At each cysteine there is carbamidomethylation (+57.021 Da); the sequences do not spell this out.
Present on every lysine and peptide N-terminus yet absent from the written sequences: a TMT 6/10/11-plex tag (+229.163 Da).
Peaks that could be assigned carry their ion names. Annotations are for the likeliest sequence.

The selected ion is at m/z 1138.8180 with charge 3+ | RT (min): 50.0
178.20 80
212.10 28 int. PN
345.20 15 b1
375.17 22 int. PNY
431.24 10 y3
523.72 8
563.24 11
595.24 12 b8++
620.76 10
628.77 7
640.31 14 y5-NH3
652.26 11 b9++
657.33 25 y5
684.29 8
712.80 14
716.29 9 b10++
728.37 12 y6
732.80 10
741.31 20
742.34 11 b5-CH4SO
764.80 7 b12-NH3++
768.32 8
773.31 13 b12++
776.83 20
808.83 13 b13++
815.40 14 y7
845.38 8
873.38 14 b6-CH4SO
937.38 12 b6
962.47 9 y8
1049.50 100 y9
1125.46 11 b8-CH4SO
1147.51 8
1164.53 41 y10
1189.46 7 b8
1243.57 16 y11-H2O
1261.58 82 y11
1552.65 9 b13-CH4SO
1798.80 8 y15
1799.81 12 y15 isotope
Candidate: DGPM(+15.99)CMHDNQGGAPNYYPN(+0.98)SFSAPEQQR
Confidence in the match: about even
Alternative assignments: DGPMCM(+15.99)HDNQGGAPNYYPN(+0.98)SFSAPEQQR (about even)
Localization is not certain.
Protein's organism: Mus musculus; Measured neutral mass: 3413.432 Da

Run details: Organism of origin: Mus musculus. Sample conditions: run type: fraction series; material: liver; genotype: Hlcs floxed; time: 24 h fasted; tmt mix: eGFP-injected control and iCre-injected Hlcs liver knockout; fraction: 9. The proteins were cleaved with trypsin. Instrument: Orbitrap Fusion Lumos (fragmentation by HCD).